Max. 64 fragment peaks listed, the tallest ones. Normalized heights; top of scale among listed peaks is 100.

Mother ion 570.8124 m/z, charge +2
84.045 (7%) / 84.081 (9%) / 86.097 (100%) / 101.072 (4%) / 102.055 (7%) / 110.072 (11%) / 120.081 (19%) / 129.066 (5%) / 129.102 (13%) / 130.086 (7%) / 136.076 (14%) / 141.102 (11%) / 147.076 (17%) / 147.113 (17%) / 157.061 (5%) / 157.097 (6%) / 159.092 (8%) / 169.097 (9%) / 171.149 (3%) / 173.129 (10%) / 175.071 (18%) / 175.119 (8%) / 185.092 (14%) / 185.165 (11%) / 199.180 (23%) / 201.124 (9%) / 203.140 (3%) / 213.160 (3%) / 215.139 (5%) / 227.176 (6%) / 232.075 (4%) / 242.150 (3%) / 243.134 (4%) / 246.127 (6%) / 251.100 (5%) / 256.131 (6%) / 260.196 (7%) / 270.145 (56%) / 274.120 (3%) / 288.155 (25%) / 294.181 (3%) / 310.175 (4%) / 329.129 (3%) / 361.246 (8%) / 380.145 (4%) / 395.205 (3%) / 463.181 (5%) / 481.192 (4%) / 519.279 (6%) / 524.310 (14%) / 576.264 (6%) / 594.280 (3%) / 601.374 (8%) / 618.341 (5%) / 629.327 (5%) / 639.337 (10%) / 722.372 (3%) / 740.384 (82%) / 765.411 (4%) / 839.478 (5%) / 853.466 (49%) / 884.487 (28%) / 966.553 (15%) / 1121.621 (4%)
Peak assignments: Imm-K-17 (84.081); Imm-L/I (86.097); y1-18 (129.102); y1-17 (130.086); Imm-Y (136.076); a2 (147.076); y1 (147.113); b2-18 (157.061); int(SL-28) (173.129); b2 (175.071); int(LI-28) (199.180); int(SL) (201.124); int(IT) (215.139); int(LI) (227.176); y2 (260.196); b3-18 (270.145); b3 (288.155); y3 (361.246); int(TDY) (380.145); int(TDYT) (481.192); y4 (524.310); y5 (639.337); y6-18 (722.372); y6 (740.384); y7 (853.466); y8 (966.553)
Sequence: SSLITDYTLK (confident, 99%)
Chemical formula: C51H85N11O18 | Theoretical neutral mass: 1139.6074 Da | Mass error: +2.5 ppm | Share of listed intensity explained: 68%

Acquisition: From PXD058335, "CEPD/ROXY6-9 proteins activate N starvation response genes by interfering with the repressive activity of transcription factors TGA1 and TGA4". Sample: Arabidopsis thaliana. Experimental condition: strain: Col-0; material: root; treatment: biotin 150 µM, 1 h; extract: streptavidin pull-down of biotinylated proteins. The peptides result from digestion with trypsin. Spectrometer: Q Exactive HF. Note that fragments of known charge are reported as if singly charged.